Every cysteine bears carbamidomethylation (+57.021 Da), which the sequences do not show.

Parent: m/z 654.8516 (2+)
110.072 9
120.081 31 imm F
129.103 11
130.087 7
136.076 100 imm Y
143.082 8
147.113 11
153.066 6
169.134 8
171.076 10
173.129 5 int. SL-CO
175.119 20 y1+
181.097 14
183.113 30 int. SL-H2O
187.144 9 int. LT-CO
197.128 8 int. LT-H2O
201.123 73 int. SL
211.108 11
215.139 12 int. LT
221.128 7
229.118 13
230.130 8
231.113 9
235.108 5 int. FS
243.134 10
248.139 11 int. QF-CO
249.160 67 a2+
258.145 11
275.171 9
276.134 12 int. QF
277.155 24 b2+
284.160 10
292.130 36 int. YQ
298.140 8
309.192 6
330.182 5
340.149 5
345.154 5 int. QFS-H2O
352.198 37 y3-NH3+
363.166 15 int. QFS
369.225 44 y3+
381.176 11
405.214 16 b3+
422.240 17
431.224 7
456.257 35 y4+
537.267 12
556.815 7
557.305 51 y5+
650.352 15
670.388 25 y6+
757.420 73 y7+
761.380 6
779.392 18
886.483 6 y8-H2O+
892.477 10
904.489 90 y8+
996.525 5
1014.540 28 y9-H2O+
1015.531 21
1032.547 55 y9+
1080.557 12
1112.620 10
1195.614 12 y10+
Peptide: IYQFSLTSPPR
Conf.: 0.99
Chemical formula: C61H93N15O17
Calculated monoisotopic mass: 1307.6874 Da
Bonds covered: 9 of 10
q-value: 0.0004
Measured neutral mass: 1307.689 Da

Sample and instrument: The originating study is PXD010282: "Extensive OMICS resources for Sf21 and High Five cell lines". The study's record names Spodoptera frugiperda and Trichoplusia ni. Experimental condition: strain: Sf21; material: cells; extract: tryptic peptides, high pH reversed-phase prefractionated; method: MaxQuant Andromeda peak list, HCD FTMS. Proteolysis was carried out with trypsin. These are deconvoluted peaks, so an ion of higher charge, the precursor included, can appear at its 1+ m/z.